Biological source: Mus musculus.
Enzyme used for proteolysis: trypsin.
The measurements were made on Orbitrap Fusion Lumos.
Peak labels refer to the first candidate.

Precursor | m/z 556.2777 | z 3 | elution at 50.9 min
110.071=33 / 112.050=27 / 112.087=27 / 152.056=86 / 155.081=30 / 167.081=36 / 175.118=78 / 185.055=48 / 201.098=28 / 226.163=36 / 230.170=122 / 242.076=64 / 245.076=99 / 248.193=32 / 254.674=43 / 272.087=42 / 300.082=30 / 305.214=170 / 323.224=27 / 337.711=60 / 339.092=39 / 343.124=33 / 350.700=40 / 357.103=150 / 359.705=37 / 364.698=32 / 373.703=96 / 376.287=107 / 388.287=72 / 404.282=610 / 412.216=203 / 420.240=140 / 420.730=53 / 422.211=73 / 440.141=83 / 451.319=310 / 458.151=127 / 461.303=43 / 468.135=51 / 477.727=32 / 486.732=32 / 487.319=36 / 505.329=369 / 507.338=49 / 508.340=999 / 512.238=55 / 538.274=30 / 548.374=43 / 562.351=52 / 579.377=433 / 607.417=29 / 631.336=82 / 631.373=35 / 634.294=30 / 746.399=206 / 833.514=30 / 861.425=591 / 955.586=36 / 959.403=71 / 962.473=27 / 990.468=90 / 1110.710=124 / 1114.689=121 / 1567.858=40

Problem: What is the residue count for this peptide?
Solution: 10 residues in total.

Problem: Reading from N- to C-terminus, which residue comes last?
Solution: K, lysine.

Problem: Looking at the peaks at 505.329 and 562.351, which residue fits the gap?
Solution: A difference of 57.022 is observed; it matches glycine (G), residue mass 57.021.

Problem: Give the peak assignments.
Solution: 508.340 = y2; 404.282 = b1; 861.425 = b6-H3PO4; 579.377 = y3; 505.329 = b2; 451.319 = y1; 746.399 = b5-H3PO4; 305.214 = intact tag; 376.287 = a1; 245.076 = int. DE; 990.468 = b7-H3PO4; 959.403 = b6; 562.351 = b3; 254.674 = y2++; 226.163 = y1++; 487.319 = b2-H2O; 631.373 = b4-H3PO4

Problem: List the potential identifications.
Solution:
1) (tmtpro)-VTGS(ph)DDEAGK(tmtpro) (99%)

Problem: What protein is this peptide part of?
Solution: AHNAK nucleoprotein (Ahnak, E9Q616), residues 5604 to 5613.

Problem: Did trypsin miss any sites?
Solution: No missed cleavages.

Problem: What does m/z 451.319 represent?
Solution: The identity of the m/z 451.319 peak is y1: the last residue (K), charge 1+.

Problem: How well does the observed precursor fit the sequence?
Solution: theoretical_mz=556.2775; error=+0.3 ppm.